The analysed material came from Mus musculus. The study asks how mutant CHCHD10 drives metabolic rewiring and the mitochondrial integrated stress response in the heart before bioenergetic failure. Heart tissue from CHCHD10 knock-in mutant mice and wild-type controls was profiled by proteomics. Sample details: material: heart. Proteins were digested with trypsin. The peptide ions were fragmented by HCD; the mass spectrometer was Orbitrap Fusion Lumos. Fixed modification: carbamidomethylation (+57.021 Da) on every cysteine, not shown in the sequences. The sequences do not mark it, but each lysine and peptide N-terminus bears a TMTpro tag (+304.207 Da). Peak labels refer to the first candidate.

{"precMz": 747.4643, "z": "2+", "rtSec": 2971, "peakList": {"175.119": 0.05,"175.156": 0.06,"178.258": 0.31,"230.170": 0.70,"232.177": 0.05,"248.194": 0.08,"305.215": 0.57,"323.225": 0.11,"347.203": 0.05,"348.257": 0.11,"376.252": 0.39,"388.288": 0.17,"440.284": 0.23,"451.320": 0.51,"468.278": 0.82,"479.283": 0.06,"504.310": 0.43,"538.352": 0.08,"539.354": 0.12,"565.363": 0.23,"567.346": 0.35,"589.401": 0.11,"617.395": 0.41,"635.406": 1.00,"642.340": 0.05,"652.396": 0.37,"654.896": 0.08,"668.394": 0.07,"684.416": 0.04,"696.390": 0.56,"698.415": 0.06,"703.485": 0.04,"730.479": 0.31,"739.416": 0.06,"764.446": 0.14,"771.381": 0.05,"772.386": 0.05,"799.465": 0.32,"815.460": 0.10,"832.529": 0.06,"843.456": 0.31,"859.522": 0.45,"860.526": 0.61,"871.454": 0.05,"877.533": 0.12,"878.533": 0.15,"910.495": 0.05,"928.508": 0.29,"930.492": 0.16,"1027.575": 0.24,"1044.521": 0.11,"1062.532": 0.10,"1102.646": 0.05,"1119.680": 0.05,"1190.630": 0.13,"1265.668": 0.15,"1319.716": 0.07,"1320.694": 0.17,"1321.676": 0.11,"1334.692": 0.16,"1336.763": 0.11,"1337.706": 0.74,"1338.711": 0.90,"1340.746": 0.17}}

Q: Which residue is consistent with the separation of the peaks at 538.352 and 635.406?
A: Observed difference: 97.054. Matching residue: proline (P). Residue mass: 97.053.

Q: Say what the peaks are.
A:
- y3, 635.406
- cleaved tag, 305.215
- y1, 451.320
- b5, 859.522
- b2, 504.310
- b3, 617.395
- b1, 376.252
- b4, 730.479
- y4, 764.446
- y5, 877.533
- a3, 589.401
- a1, 348.257
- y2, 538.352

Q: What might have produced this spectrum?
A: AQLLEPSK (very strong)
Likely also present: YVEFSNK (2+), giving y2 565.363, b2 567.346, y3 652.396, b3 696.390, y4 799.465, b4 843.456, y5 928.508, b5 930.492, y6 1027.575